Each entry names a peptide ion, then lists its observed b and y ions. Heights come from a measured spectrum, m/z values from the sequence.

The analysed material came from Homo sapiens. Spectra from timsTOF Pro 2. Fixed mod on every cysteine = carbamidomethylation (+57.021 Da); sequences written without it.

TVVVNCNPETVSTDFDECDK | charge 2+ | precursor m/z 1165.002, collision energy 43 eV
513.303	100	b5
787.377	18	b7
813.308	45	y6
928.335	50	y7
1116.415	69	y9
1213.588	53	b11
1542.626	9	y13

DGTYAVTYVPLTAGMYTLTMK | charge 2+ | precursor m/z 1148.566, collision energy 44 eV
274.103	15	b3
379.201	18	y3
437.167	13	b4
492.285	12	y4
508.204	33	b5
593.333	7	y5
607.272	62	b6
708.320	36	b7
756.396	5	y6
871.383	30	b8
887.437	10	y7
944.458	2	y8
970.452	100	b9
1015.495	12	y9
1067.504	6	b10
1116.543	10	y10
1180.589	15	b11
1281.636	5	b12
1326.680	32	y12
1352.673	11	b13
1409.695	2	b14
1425.748	6	y13
1588.811	10	y14
1689.859	7	y15

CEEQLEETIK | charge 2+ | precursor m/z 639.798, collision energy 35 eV
290.081	100	b2
361.245	47	y3
419.123	82	b3
490.287	42	y4
547.182	83	b4
619.330	44	y5
660.266	35	b5
732.414	32	y6
860.472	91	y7
918.351	26	b7
989.515	50	y8
1118.558	7	y9

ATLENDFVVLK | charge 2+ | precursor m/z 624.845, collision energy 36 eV
359.265	94	y3
415.219	11	b4
458.334	100	y4
605.402	75	y5
644.289	28	b6
720.429	20	y6
791.357	35	b7
834.472	83	y7
890.425	23	b8
963.515	71	y8
1076.599	66	y9

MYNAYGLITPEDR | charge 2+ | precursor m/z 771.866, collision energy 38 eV
295.111	64	b2
409.154	36	b3
480.191	56	b4
516.241	92	y4
617.289	100	y5
643.254	36	b5
700.276	47	b6
730.373	43	y6
813.360	25	b7
843.457	67	y7
900.479	73	y8
1027.492	37	b9
1063.542	49	y9
1134.579	34	y10
1248.622	44	y11

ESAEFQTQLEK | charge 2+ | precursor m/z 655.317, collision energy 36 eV
217.082	26	b2
276.155	52	y2
288.119	43	b3
389.239	75	y3
417.162	20	b4
517.298	57	y4
564.230	21	b5
618.346	100	y5
746.404	74	y6
893.473	88	y7
921.395	22	b8
1022.515	45	y8
1034.479	12	b9
1093.552	19	y9
1180.584	5	y10

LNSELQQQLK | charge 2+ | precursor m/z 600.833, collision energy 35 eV
315.166	79	b3
388.255	43	y3
516.314	80	y4
644.373	85	y5
757.457	74	y6
886.499	65	y7
973.531	77	y8
1054.553	100	b9
1087.574	76	y9

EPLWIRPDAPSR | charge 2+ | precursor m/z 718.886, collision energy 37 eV
359.204	7	y3
430.241	46	y4
526.266	100	b4
639.350	45	b5
642.321	46	y6
795.451	49	b6
798.422	62	y7
911.506	63	y8
1007.531	53	b8

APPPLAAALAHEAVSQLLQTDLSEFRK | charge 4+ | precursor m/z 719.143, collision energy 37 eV
547.324	31	b6
579.325	45	y4
605.833	81	b13^2+
666.357	37	y5
894.468	100	y7
932.494	54	y16^2+
995.516	51	y8
1123.574	48	y9
1236.658	39	y10
1349.742	91	y11

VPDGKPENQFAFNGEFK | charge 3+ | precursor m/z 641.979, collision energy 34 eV
294.181	100	y2
362.187	69	b7^2+
480.235	55	y8^2+
480.245	48	y4
592.291	41	b11^2+
594.288	51	y5
714.333	31	y12^2+
741.357	47	y6
751.357	36	b14^2+
806.891	91	y14^2+
812.394	93	y7
864.405	69	y15^2+
912.931	41	y16^2+
959.462	76	y8
1427.659	11	y12

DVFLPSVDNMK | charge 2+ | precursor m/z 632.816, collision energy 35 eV
215.103	45	b2
362.171	25	b3
392.196	5	y3
475.255	17	b4
507.223	26	y4
606.292	30	y5
693.324	24	y6
790.376	100	y7
903.460	28	y8
1050.529	26	y9

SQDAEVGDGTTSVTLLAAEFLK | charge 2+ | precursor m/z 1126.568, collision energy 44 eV
216.098	41	b2
260.197	34	y2
331.125	19	b3
402.162	36	b4
407.265	26	y3
531.205	98	b5
536.308	31	y4
607.345	23	y5
630.273	100	b6
678.382	57	y6
687.294	26	b7
791.466	34	y7
802.321	20	b8
859.343	32	b9
904.550	17	y8
960.391	15	b10
1005.598	34	y9
1061.438	18	b11
1104.666	20	y10
1148.470	8	b12
1191.698	8	y11
1247.539	24	b13
1292.746	37	y12
1348.586	22	b14
1393.794	3	y13
1450.815	4	y14
1565.842	9	y15
1574.754	18	b16
1622.864	3	y16
1645.792	3	b17